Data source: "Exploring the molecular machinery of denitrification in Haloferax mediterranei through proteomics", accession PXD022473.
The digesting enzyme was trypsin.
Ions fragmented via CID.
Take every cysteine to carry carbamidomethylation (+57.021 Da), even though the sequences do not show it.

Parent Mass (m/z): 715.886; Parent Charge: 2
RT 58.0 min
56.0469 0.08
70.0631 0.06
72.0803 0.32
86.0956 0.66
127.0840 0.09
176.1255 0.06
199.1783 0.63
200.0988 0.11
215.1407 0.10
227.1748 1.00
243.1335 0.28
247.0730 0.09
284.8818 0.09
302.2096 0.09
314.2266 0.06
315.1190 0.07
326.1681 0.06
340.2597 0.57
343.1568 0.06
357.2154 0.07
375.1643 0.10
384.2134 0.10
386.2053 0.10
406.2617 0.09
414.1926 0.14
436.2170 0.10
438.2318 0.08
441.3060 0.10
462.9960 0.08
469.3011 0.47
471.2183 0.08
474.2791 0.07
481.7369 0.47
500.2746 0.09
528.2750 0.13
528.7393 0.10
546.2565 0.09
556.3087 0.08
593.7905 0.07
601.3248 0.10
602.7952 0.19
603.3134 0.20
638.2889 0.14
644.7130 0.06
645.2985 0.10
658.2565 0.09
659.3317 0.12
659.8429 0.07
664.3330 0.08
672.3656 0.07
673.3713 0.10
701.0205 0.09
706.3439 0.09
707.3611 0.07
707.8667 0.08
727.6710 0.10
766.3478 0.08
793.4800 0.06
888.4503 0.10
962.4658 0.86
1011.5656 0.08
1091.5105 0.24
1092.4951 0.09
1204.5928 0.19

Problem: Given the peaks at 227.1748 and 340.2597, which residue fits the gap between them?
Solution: Delta = 113.0849; match: leucine or isoleucine (L/I) (residue mass 113.0841).

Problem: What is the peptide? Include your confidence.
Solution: LILEPVQGEGGYR
Reliability: confident

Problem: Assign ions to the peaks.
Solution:
70.0631  imm. P
72.0803  imm. V
86.0956  imm. L/I
199.1783  a2
215.1407  internal LE-CO
227.1748  b2
243.1335  internal LE
326.1681  internal EPV
340.2597  b3
375.1643  y7-NH3 2+
441.3060  a4
469.3011  b4
481.7369  y9 2+
546.2565  y10 2+
593.7905  y11-H2O 2+
602.7952  y11 2+
638.2889  y6
766.3478  y7
793.4800  b7
962.4658  y9
1091.5105  y10
1204.5928  y11